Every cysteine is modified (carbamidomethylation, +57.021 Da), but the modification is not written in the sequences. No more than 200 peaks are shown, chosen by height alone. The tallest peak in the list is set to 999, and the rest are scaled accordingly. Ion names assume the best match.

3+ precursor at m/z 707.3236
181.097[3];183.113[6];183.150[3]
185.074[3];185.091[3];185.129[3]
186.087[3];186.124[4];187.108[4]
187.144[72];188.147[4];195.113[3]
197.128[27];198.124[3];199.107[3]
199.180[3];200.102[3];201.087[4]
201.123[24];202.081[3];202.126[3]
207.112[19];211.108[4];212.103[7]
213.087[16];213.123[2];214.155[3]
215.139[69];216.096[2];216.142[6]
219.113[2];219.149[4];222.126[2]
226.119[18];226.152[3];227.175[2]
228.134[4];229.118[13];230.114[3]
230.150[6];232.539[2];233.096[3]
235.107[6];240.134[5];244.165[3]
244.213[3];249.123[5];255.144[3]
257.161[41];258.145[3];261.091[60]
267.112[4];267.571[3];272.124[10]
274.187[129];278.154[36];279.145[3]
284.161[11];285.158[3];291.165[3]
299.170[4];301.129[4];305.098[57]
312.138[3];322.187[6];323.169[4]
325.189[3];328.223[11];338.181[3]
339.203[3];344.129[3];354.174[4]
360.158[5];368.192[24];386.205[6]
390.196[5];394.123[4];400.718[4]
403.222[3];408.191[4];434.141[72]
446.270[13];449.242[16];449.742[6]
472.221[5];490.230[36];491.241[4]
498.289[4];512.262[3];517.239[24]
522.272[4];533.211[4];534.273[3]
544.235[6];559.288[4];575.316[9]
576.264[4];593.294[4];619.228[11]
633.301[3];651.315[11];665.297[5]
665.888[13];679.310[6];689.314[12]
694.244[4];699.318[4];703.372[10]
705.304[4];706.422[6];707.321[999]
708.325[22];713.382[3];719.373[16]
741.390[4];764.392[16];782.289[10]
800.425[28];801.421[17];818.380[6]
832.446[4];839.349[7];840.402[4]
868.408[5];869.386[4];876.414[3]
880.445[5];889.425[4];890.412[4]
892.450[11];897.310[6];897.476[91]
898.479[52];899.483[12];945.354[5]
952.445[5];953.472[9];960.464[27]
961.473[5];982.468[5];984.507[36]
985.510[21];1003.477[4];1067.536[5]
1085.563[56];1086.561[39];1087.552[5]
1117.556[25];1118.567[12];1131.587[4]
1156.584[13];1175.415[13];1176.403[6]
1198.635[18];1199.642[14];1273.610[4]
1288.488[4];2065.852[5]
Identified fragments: y2+ = 278.154 | y4+ = 490.230 | y6+ = 719.373 | b2+ = 235.107 | b5+ = 619.228 | b6+ = 782.289 | b7+ = 945.354 | b9+ = 1175.415 | b10+ = 1288.488 | y4-H2O+ = 472.221 | y9-NH3++ = 522.272 | a2+ = 207.112 | parent+++ = 707.321
Sequence: YASCHYYDDLITKPDMK [0.90]
Mods: only the fixed ones
Precursor mass error: +4.7 ppm
Matched intensity: 41%
Source protein: fumarate hydratase (LMXM_24_0320, E9AWM1)
Position in protein: 256-272
Species: Leishmania mexicana
Observed mass: 2118.949 Da

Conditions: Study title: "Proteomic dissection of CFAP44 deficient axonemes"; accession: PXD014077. The sample comes from Leishmania mexicana MHOM/GT/2001/U1103. Digestion of the proteins employed trypsin. How were the spectra acquired? On Q Exactive, using HCD.